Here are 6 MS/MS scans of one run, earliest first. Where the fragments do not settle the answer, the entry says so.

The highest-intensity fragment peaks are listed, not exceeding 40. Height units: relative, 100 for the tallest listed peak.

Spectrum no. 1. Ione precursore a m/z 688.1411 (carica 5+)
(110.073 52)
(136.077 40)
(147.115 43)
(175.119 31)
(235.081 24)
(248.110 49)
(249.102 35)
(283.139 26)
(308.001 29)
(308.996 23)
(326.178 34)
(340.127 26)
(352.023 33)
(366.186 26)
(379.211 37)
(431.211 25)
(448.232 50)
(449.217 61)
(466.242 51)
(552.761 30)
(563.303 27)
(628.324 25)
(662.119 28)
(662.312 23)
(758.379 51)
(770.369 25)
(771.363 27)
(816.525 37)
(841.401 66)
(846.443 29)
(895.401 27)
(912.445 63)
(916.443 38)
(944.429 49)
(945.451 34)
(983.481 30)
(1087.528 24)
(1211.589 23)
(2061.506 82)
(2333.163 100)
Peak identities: {"y1 +R": 175.119, "y6": 770.369, "y7 +A": 841.401, "y8 +A": 912.445, "y9 +A": 983.481, "y10^3+ +L": 366.186, "y11 +D": 1211.589, "y21": 2333.163, "b3 +QHL": 379.211, "b4 +S": 466.242, "b5 +P": 563.303, "b12^2+": 552.761, "b2-H2O": 248.110, "b2-NH3": 249.102, "b4-H2O": 448.232, "b4-NH3": 449.217, "int(PQG)": 283.139, "Imm-H": 110.073, "Imm-Y": 136.077}
Leading candidate: QHLSPQGGGGGQPPVPRS[Phospho]PTPLDLAAASAYHHR - 60%; or QHLSPQGGGGGQPPVPRSPT[Phospho]PLDLAAASAYHHR - 25%
The site of the modification is ambiguous.
Precursor neutral mass: 3435.669 Da

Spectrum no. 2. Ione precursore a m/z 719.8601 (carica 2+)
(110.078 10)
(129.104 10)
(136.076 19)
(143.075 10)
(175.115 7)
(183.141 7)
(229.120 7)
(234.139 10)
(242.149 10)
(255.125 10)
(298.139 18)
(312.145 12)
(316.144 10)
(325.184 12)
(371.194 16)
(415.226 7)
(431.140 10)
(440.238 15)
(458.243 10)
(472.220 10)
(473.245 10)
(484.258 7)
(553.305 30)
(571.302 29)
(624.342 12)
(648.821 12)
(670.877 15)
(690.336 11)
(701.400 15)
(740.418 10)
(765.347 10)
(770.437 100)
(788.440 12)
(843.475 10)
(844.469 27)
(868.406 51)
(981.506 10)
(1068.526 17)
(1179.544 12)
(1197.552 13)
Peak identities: {"y2 +SK": 234.139, "y8": 868.406, "y9 +I": 981.506, "y10 +S": 1068.526, "y11 +E": 1197.552, "y12^2+ +V": 648.821, "b3 +AAV": 242.149, "b4 +E": 371.194, "b6 +SI": 571.302, "y8-H3PO4": 770.437, "y11-H2O": 1179.544, "b6-H2O": 553.305, "p-H3PO4^2+": 670.877}
Leading candidate: AAVESIPSGS[Phospho]LLSK - 40%; or AAVESIPS[Phospho]GSLLSK - 30%; or AAVESIPSGSLLS[Phospho]K - 20%
The site of the modification is ambiguous.
Precursor neutral mass: 1437.706 Da

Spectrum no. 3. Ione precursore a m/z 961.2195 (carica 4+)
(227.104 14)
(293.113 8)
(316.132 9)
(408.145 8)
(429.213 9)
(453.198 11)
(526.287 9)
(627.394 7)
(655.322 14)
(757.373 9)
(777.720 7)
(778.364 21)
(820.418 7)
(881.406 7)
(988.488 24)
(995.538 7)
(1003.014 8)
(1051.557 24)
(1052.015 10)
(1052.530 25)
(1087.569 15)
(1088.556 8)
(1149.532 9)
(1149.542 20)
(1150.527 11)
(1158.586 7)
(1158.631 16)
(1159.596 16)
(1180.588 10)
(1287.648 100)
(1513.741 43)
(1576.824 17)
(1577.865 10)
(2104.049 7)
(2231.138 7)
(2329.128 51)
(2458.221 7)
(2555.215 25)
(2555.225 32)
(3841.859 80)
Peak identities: {"y6": 627.394, "y10": 1149.532, "y19^2+": 1052.015, "y21 +PE": 2329.128, "y23 +PE": 2555.215, "b2 +YE": 293.113, "b3 +D": 408.145, "b6 +LKE": 778.364, "b8 +PI": 988.488, "b9 +V": 1087.569, "b11 +AE": 1287.648, "b13 +PE": 1513.741, "b13^2+": 757.373, "y10-H3PO4": 1051.557, "y10-H3PO4^2+": 526.287, "y11-H3PO4": 1180.588, "y15-H3PO4": 1576.824, "y19-H3PO4^2+": 1003.014, "y21-H3PO4": 2231.138, "b19-CH4SO": 2104.049, "p": 3841.859, "int(EP)": 227.104, "int(PAM[Oxidation])": 316.132, "int(EPEP)": 453.198, "y10 isotope": 1150.527}
Leading candidate: YEDLKEPIVAEPEPEPAM[Oxidation]IPVTVEPEES[Phospho]PRAVGK - 90%
Formula: C167H266N39O60PS | Precursor error: +1.8 ppm | Precursor neutral mass: 3840.849 Da

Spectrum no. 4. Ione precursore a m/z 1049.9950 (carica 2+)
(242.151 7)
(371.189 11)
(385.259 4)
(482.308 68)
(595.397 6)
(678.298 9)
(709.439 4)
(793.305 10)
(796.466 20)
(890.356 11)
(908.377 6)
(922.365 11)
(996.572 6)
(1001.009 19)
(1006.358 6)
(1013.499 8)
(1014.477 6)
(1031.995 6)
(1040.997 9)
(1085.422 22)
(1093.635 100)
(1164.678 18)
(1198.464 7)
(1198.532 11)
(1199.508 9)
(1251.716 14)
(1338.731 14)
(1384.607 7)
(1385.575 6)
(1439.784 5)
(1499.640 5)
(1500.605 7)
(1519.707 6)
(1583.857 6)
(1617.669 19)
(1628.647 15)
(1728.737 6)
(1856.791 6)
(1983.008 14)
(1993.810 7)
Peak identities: {"y3 +PIR": 385.259, "y4 +P": 482.308, "y5 +L": 595.397, "y6 +N": 709.439, "y7 +S": 796.466, "y9 +SL": 996.572, "y10 +P": 1093.635, "y11 +A": 1164.678, "y12 +S": 1251.716, "y13 +S": 1338.731, "y14 +T": 1439.784, "y16 +GS": 1583.857, "b10": 1006.358, "b16": 1617.669, "b10-H3PO4": 908.377, "b16-H3PO4": 1519.707, "p-H3PO4^2+": 1001.009, "p-H2O^2+": 1040.997}
Leading candidate: NS[Phospho]SFGSTSSAPSLSNLPPIR - 55%; or NSS[Phospho]FGSTSSAPSLSNLPPIR - 40%; or NSSFGS[Phospho]TSSAPSLSNLPPIR - 5%
The site of the modification is ambiguous.
Precursor neutral mass: 2097.975 Da

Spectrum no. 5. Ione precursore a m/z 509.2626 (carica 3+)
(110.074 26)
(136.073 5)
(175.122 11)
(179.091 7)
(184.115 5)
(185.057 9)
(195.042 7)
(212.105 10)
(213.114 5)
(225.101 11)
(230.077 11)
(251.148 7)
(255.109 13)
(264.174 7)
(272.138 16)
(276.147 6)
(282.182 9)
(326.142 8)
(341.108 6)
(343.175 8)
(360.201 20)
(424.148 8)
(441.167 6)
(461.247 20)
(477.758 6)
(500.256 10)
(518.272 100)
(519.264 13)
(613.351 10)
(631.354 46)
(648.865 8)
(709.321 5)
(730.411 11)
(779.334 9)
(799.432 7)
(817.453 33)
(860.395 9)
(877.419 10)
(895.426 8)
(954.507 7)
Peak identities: {"y1 +R": 175.122, "y3 +AN": 360.201, "y4 +T": 461.247, "y5 +G": 518.272, "y6 +L": 631.354, "y7 +V": 730.411, "y8 +S": 817.453, "y9 +H": 954.507, "y9^2+": 477.758, "y12^2+ +QTI": 648.865, "b2 +DN": 230.077, "b6": 709.321, "b8 +SV": 895.426, "y2-NH3": 272.138, "y3-NH3": 343.175, "y5-H2O": 500.256, "y6-H2O": 613.351, "y8-H2O": 799.432, "b3-NH3": 341.108, "b4-H2O": 441.167, "b7-NH3": 779.334, "b8-H2O": 877.419, "Imm-H": 110.074}
Leading candidate: DNQTIHSVLGTANR - 99%
Formula: C62H104N22O23 | Precursor error: +1.0 ppm | Precursor neutral mass: 1524.766 Da

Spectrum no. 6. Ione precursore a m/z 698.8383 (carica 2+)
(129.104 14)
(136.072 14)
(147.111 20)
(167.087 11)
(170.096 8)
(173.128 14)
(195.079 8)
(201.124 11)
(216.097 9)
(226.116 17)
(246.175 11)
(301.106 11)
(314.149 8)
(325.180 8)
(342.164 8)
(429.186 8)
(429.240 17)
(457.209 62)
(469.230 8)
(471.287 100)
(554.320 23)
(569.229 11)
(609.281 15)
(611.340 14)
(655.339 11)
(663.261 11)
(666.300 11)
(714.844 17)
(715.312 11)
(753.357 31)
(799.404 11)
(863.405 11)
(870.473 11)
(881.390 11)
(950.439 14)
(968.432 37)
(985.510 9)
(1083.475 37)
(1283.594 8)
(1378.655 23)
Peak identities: {"y1 +K": 147.111, "y4 +PQV": 471.287, "y6 +TT[Phospho]": 753.357, "y8 +SQ": 968.432, "y9 +D": 1083.475, "y11 +SL": 1283.594, "b2 +LS": 201.124, "b4 +LD": 429.240, "y1-H2O": 129.104, "y5-H3PO4": 554.320, "y7-H2O": 863.405, "y8-H3PO4": 870.473, "y8-H2O": 950.439, "y9-H3PO4": 985.510, "a2": 173.128, "int(SQ)": 216.097}
Leading candidate: LSLDSQTT[Phospho]PQVK - 75%; or LSLDSQT[Phospho]TPQVK - 20%
The site of the modification is ambiguous.
Precursor neutral mass: 1395.662 Da

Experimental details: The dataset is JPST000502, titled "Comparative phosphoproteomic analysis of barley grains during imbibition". Experimental condition: organism: Hordeum vulgare; strain: Golden Promise; material: embryo; extract: phosphopeptide enrichment (HAMMOC, titania). The protease used was trypsin. Data were collected on TripleTOF 5600.